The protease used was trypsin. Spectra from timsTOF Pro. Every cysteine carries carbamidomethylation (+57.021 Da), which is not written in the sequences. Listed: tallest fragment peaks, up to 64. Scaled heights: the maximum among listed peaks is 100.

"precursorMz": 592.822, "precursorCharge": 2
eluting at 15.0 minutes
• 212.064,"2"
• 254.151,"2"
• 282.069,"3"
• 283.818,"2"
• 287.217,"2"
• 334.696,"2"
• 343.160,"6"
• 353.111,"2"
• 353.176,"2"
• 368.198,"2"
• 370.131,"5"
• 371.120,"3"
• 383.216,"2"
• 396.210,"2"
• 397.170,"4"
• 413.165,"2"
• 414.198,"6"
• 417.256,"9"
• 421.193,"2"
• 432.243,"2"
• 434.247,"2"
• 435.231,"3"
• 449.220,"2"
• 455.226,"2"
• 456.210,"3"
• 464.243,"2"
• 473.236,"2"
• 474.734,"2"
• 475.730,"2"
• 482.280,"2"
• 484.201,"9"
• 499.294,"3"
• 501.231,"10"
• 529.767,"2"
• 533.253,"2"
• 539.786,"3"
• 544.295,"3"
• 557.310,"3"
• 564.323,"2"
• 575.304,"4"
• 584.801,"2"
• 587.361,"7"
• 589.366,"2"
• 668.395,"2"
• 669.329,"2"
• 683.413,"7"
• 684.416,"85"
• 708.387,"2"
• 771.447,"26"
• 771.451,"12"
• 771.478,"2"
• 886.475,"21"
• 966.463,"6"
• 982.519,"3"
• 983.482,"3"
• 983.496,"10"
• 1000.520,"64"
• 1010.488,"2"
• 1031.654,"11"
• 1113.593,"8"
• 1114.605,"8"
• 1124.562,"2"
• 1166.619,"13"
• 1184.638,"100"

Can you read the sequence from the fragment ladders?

For precursor m/z 592.822 and charge 2+: neutral mass 1183.629 Da.

y ladder from the C-terminus, baseline water + proton = 19.018:
y ion 417.256: +398.238 = a gap that this step does not resolve
y ion 587.361: +170.105 = a gap that may be A + V, or G + L/I (this step gives no order)
y ion 684.416: +97.055 = P
y ion 771.447: +87.031 = S
y ion 886.475: +115.028 = D
y ion 1000.520: +114.045 = N
y ion 1113.593: +113.073 = L/I
Gap from the last y ion to MH+: 71.04 = A

Beginning at a proton (1.007), read the b ions from the N-terminus:
b ion 414.198: +413.191 = a gap that this step does not resolve
b ion 501.231: +87.033 = S
b ion 669.329: +168.098 = a gap that may be A + P (this step gives no order)

Between the cleavages of b 669.329 and y 587.361, by the precursor mass: 71.05 = A
Between the cleavages of b 669.329 and y 417.256, by the precursor mass: 99.06 = V

The steps fix ALNDSPAV[398.238 Da], where a mass stands for residues that they leave open. Read L as L or I.

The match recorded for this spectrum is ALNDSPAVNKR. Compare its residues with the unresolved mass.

398.238 = NKR (calculated 398.239)
The peptide's calculated mass is 1183.631 Da.

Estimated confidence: high, 99%
Annotation: 343.16 internal LND; 397.17 b4-NH3; 414.20 b4; 417.26 y3; 435.23 y8-NH3²⁺; 473.24 a5; 484.20 b5-NH3; 499.29 y4-NH3; 501.23 b5; 557.31 y10²⁺; 587.36 y5; 669.33 b7; 684.42 y6; 771.45 y7; 886.48 y8; 982.52 y9-H2O; 983.50 y9-NH3; 1000.52 y9; 1113.59 y10; 1114.61 y10 iso1; 1184.64 precursor